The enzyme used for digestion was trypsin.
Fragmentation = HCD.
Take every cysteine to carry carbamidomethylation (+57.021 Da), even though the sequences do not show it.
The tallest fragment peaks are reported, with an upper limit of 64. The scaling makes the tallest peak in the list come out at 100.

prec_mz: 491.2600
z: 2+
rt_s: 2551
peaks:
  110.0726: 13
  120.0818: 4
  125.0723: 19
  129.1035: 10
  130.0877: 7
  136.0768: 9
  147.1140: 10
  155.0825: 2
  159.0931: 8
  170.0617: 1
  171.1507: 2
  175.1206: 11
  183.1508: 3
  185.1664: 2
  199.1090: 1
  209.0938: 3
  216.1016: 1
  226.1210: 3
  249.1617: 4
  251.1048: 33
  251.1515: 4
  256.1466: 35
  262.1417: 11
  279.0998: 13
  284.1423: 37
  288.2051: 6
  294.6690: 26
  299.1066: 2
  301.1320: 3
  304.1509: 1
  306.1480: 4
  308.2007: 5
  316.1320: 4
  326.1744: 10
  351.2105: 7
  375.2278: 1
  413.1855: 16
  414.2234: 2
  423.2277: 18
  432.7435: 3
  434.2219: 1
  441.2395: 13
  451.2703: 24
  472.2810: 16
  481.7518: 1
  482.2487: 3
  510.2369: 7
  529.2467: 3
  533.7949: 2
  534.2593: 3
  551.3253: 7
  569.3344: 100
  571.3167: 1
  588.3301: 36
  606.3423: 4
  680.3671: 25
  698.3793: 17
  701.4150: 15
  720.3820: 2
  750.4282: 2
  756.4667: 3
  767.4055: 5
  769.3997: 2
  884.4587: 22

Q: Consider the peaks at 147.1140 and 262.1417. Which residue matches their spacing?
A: A difference of 115.0277 is observed; it matches aspartate (D), residue mass 115.0269.

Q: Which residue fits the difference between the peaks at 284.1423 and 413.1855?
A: Difference 129.0432, in line with glutamate (E) (residue mass 129.0426).

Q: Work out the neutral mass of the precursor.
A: M = (m/z − 1.00728) × 2 = 980.505 Da.

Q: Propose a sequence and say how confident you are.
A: PWEPPLDK (very strong)

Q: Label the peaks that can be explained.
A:
129.1035 → y1-H2O
130.0877 → y1-NH3
147.1140 → y1
159.0931 → imm W
256.1466 → a2
262.1417 → y2
284.1423 → b2
308.2007 → int PPL
316.1320 → int WE
326.1744 → int PLD
375.2278 → y3
413.1855 → b3
423.2277 → int PPLD
434.2219 → y7-NH3^2
472.2810 → y4
510.2369 → b4
551.3253 → y5-H2O
569.3344 → y5
680.3671 → y6-H2O
698.3793 → y6
720.3820 → b6
884.4587 → y7

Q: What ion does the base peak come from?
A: m/z 569.3344 = y5; the last 5 residues (PPLDK), charge 1+.

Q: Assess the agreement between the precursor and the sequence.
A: The m/z should be 491.2556 in theory, so the error is +8.9 ppm.

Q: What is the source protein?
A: 7-alpha-hydroxycholest-4-en-3-one 12-alpha-hydroxylase (CYP8B1, Q9UNU6), residues 30 to 37.

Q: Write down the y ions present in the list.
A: y1, y2, y3, y4, y5, y6 and y7.